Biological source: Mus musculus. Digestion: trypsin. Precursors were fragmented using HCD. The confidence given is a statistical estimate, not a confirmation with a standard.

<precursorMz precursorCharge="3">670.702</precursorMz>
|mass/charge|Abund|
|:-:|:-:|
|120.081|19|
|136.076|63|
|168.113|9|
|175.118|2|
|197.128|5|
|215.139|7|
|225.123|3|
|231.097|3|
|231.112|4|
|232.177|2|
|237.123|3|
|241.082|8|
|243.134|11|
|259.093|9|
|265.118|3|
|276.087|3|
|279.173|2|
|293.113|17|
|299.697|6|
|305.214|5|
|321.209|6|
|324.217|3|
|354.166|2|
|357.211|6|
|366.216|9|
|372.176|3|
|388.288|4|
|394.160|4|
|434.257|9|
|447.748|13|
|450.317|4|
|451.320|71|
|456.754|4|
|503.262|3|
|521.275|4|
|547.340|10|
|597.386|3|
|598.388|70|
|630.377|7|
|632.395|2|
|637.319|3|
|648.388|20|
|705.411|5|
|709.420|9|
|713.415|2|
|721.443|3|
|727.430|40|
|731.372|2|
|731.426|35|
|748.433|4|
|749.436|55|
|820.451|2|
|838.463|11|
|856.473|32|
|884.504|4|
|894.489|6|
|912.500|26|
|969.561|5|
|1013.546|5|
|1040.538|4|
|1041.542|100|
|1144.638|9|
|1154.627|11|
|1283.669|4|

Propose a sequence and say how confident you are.
[+304.2071]-ELTTYEIEEFK[+304.2071]
Reliability: 99%

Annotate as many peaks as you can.
  120.081 imm. F
  136.076 imm. Y
  197.128 internal-LT-H2O
  215.139 internal-LT
  225.123 internal-EI-H2O
  231.097 internal-EE-CO
  237.123 internal-TY-CO
  241.082 internal-EE-H2O
  243.134 internal-EI
  259.093 internal-EE
  265.118 internal-TY
  293.113 internal-YE
  299.697 y2²⁺
  305.214 cleaved tag
  354.166 internal-EIE-H2O
  372.176 internal-EIE
  394.160 internal-TYE
  434.257 b1
  451.320 y1
  547.340 b2
  598.388 y2
  630.377 b3-H2O
  648.388 b3
  709.420 y3-H2O
  721.443 a4
  727.430 y3
  731.426 b4-H2O
  749.436 b4
  838.463 y4-H2O
  856.473 y4
  884.504 a5
  894.489 b5-H2O
  912.500 b5
  969.561 y5
  1013.546 a6
  1041.542 b6
  1154.627 b7
  1283.669 b8

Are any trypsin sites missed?
No.

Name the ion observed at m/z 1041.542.
The m/z 1041.542 peak is b6, meaning the first 6 residues (ELTTYE), charge 1+.